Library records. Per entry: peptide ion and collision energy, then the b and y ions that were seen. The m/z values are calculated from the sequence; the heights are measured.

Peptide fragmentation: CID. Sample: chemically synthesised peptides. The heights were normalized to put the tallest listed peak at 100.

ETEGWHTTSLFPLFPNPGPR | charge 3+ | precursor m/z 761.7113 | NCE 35
231.098	1	b2
272.172	1	y2
319.174	3	y6++
329.193	1	y3
360.140	2	b3
392.709	7	y7++
417.162	2	b4
421.177	1	b7++
426.246	8	y4
449.251	1	y8++
497.777	86	y9++
515.217	1	b9++
540.289	7	y5
571.311	28	y10++
571.759	28	b10++
603.241	3	b5
627.853	8	y11++
637.342	100	y6
645.293	39	b11++
671.369	3	y12++
693.820	18	b12++
740.300	11	b6
750.362	11	b13++
772.417	1	y14++
784.410	40	y7
823.896	59	b14++
840.946	5	y15++
872.422	4	b15++
897.494	15	y8
929.444	8	b16++
942.395	4	b8
962.497	5	y17++
994.547	58	y9
1006.481	2	b18++
1027.018	2	y18++
1029.427	5	b9
1077.542	2	y19++
1141.615	3	y10
1142.511	10	b10
1254.699	1	y11
1289.580	37	b11
1341.731	1	y12
1386.632	1	b12
1499.717	1	b13
1646.785	2	b14

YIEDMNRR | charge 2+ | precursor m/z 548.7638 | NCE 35
175.119	16	y1
277.155	18	b2
288.655	100	y4++
331.220	3	y2
346.169	51	y5++
406.197	4	b3
410.690	12	y6++
445.263	3	y3
467.232	18	y7++
521.224	33	b4
576.303	33	y4
652.265	1	b5
691.330	6	y5
766.308	2	b6
820.373	9	y6
922.409	20	b7
933.457	1	y7

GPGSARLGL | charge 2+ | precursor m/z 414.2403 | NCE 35
132.102	5	y1
155.081	23	b2
189.123	8	y2
212.103	9	b3
265.176	1	y5++
299.135	21	b4
302.207	9	y3
308.692	1	y6++
320.182	4	b7++
337.203	8	y7++
348.693	15	b8++
370.172	8	b5
385.730	62	y8++
458.309	20	y4
526.273	13	b6
529.346	60	y5
616.378	26	y6
639.357	15	b7
673.399	100	y7
696.379	12	b8

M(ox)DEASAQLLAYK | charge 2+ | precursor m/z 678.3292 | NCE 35
263.070	25	b2
310.176	26	y2
368.224	2	y6++
381.213	54	y3
392.112	35	b3
447.258	1	y8++
463.149	38	b4
494.297	32	y4
547.298	7	y10++
550.181	16	b5
607.381	26	y5
621.218	12	b6
735.440	30	y6
749.277	8	b7
806.477	40	y7
862.361	17	b8
893.509	100	y8
964.546	90	y9
975.445	36	b9
1046.482	32	b10
1093.589	20	y10
1208.616	9	y11
1209.546	22	b11

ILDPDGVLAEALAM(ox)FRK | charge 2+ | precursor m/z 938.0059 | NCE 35
303.214	1	y2
342.202	3	b3
439.255	1	b4
450.282	2	y3
491.263	1	y8++
554.282	5	b5
583.324	7	y10++
597.318	8	y4
611.304	3	b6
661.368	15	y12++
668.355	24	y5
710.372	12	b7
767.408	100	y14++
781.439	13	y6
823.456	8	b8
824.922	17	y15++
852.476	21	y7
864.953	8	b16++
881.464	13	y16++
894.493	10	b9
981.519	11	y8
1023.536	7	b10
1052.556	17	y9
1094.573	6	b11
1165.640	24	y10
1207.657	12	b12
1264.708	4	y11
1278.694	3	b13
1321.730	14	y12
1425.729	1	b14
1436.757	1	y13
1533.809	5	y14
1572.798	1	b15
1648.836	3	y15
1728.899	3	b16
1761.920	1	y16

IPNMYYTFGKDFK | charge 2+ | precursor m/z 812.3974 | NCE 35
294.181	15	y2
325.187	2	b3
371.200	1	y6++
409.208	6	y3
456.228	4	b4
503.256	1	y8++
537.303	2	y4
584.787	1	y9++
594.325	7	y5
608.297	1	b10++
619.291	4	b5
650.308	2	y10++
665.810	2	b11++
707.329	18	y11++
739.345	5	b12++
741.393	7	y6
755.855	100	y12++
782.354	10	b6
842.441	12	y7
883.402	1	b7
1005.504	20	y8
1030.470	2	b8
1087.492	2	b9
1168.567	18	y9
1215.587	4	b10
1299.608	5	y10
1330.614	25	b11
1413.651	7	y11
1477.682	3	b12
1510.703	1	y12